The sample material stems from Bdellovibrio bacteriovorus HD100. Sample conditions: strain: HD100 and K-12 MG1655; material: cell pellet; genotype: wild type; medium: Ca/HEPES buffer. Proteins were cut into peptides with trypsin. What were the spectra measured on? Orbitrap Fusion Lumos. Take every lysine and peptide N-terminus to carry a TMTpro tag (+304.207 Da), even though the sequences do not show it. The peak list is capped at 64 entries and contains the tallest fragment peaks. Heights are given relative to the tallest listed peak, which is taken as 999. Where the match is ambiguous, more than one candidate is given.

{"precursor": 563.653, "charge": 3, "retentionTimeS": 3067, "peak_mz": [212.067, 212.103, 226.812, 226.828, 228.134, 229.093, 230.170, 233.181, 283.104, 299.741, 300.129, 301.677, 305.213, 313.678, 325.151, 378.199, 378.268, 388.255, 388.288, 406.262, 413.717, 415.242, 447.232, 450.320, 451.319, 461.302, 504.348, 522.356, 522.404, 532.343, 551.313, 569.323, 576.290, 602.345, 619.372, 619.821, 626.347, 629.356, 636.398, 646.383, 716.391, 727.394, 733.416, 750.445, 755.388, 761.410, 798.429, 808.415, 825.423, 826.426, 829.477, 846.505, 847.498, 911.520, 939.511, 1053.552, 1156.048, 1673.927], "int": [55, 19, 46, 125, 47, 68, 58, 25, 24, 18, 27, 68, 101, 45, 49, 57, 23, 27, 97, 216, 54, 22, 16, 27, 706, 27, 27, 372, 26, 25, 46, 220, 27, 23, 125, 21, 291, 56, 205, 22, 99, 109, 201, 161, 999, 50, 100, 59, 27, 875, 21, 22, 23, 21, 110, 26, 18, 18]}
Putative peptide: TYGEALNNAK - 0.99
Modified residues: only the fixed ones; Calculated monoisotopic mass: 1687.9390 Da; Share of listed intensity explained: 80%; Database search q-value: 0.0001; Protein match: Putative inactivated Zn-dependent peptidase, PMBA ortholog (pmbA, Q6MPA0); Protein positions: 78-87; Taxon: Bdellovibrio bacteriovorus
Matched peaks:
* 228.13 = int(LN)
* 229.09 = int(NN)
* 300.13 = int(NNA)
* 305.21 = tag ion
* 378.27 = a1
* 406.26 = b1
* 451.32 = y1
* 504.35 = y2-H2O
* 522.36 = y2
* 551.31 = b2-H2O
* 569.32 = b2
* 619.37 = y3-NH3
* 626.35 = b3
* 636.40 = y3
* 727.39 = a4
* 733.42 = y4-NH3
* 750.45 = y4
* 755.39 = b4
* 798.43 = a5
* 808.42 = b5-H2O
* 826.43 = b5
* 846.51 = y5-NH3
* 911.52 = a6
* 939.51 = b6
* 1053.55 = b7